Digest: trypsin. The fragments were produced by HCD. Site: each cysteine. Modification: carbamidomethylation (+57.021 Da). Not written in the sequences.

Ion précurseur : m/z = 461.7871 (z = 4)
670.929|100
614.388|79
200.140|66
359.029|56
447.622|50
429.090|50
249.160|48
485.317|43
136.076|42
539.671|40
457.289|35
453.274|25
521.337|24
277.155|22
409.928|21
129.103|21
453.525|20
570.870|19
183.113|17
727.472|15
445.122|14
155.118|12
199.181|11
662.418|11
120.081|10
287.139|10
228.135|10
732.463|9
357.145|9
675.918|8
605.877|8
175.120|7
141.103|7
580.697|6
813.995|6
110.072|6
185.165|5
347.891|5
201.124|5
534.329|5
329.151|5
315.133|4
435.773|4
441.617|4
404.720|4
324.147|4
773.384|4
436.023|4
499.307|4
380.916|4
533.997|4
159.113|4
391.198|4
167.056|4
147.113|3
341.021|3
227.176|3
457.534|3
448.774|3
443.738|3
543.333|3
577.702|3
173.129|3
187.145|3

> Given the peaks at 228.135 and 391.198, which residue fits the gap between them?
The distance between the peaks is 163.063, which fits the residue mass of tyrosine (Y), 163.063.

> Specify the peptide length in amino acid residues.
A total of 16 residues.

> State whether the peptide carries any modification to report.
No modifications to list.

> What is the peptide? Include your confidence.
NLYIISVKGIKGRLNR [secure, 99%]

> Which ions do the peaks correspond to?
Y immonium = 136.076 | int. IS-CO = 173.129 | y1 = 175.120 | int. IS-H2O = 183.113 | int. II-CO = 199.181 | a2 = 200.140 | int. IS = 201.124 | int. II = 227.176 | b2 = 228.135 | int. LY-CO = 249.160 | int. LY = 277.155 | y9+++ = 347.891 | y10+++ = 380.916 | b3 = 391.198 | y11+++ = 409.928 | y12+++ = 447.622 | y8-NH3++ = 448.774 | y8++ = 457.289 | precursor-NH3++++ = 457.534 | y13+++ = 485.317 | y9++ = 521.337 | y14+++ = 539.671 | y10++ = 570.870 | y11-NH3++ = 605.877 | y11++ = 614.388 | y12-NH3++ = 662.418 | y12++ = 670.929 | y13++ = 727.472

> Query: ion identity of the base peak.
You are looking at y12++ at m/z 670.929, which corresponds to the last 12 residues (ISVKGIKGRLNR), charge 2+.